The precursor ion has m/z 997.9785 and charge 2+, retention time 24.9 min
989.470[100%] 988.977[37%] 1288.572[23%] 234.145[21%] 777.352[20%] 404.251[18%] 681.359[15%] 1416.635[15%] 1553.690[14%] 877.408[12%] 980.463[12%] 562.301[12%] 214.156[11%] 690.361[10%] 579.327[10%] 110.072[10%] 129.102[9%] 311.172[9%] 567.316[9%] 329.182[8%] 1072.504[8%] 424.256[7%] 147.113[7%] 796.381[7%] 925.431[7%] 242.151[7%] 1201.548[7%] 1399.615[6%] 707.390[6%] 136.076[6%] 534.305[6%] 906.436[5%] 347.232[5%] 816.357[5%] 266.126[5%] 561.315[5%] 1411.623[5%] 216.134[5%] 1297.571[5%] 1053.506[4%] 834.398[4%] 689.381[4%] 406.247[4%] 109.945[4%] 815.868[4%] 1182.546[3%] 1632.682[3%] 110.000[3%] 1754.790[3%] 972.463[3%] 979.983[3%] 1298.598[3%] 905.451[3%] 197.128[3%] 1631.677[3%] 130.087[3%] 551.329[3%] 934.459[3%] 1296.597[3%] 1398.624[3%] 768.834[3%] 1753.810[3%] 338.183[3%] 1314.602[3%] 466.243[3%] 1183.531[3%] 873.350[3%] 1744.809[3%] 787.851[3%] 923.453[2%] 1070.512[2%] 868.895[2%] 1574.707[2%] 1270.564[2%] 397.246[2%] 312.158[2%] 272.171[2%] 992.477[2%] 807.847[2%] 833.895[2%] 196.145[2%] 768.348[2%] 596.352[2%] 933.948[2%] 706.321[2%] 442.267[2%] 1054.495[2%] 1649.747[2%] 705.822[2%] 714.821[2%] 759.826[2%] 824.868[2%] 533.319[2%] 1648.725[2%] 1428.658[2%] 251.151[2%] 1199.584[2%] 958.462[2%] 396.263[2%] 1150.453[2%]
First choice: QISIHQSEFEDNYGLSK
Probability correct: 99%
PTMs: none
Calculated mass: 1993.9381 Da
Protein match: TPR repeat (MMP0873, Q6LYW2)
Measured neutral mass: 1993.942 Da
Order taken from the database: none
Annotation: Imm-H (110.07); y1-H2O (129.10); y1-NH3 (130.09); Imm-Y (136.08); y1 (147.11); a2 (214.16); y2-H2O (216.13); y2 (234.15); b2 (242.15); internal IH (251.15); internal HQ (266.13); b3-H2O (311.17); b3-NH3 (312.16); b3 (329.18); internal SIH (338.18); y3 (347.23); y4 (404.25); b4-H2O (424.26); b4 (442.27); internal SIHQ (466.24); a5 (551.33); b5-H2O (561.32); b5-NH3 (562.30); y5 (567.32); b5 (579.33); y6 (681.36); b6-H2O (689.38); b6-NH3 (690.36); b12-H2O²⁺ (705.82); b12-NH3²⁺ (706.32); b6 (707.39); b12²⁺ (714.82); y13-H2O²⁺ (768.35); y13-NH3²⁺ (768.83); y13²⁺ (777.35); b13-NH3²⁺ (787.85); y7 (796.38); b14-H2O²⁺ (815.87); b14-NH3²⁺ (816.36); b14²⁺ (824.87); y14²⁺ (833.90); y14²⁺+i (834.40); y15-NH3²⁺ (868.90); y15²⁺ (877.41); b8-H2O (905.45); b8-NH3 (906.44); b8 (923.45); y8 (925.43); y16²⁺ (933.95); prec-H2O²⁺ (988.98); prec-NH3²⁺ (989.47); b9-NH3 (1053.51); y9-H2O (1054.50); y9 (1072.50); b10-NH3 (1182.55); y10-H2O (1183.53); b10 (1199.58); y10 (1201.55); y11-H2O (1270.56); y11 (1288.57); b11-H2O (1296.60); b11-NH3 (1297.57); b11 (1314.60); y12-H2O (1398.62); y12-NH3 (1399.62); b12-NH3 (1411.62); y12 (1416.64); b12 (1428.66); y13 (1553.69); b14 (1648.73); y14-NH3 (1649.75); b15-NH3 (1744.81); y15 (1753.81)

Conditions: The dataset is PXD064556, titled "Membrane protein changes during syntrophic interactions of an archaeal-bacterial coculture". Organisms in this study: Nitratidesulfovibrio vulgaris str. Hildenborough and Methanococcus maripaludis S2. The sample: treatment: monoculture; material: whole cells; medium: CCMA medium, anaerobic, 37 °C; time: stationary phase. Peptides were generated by digestion with trypsin. Instrument: Orbitrap Exploris 480, HCD.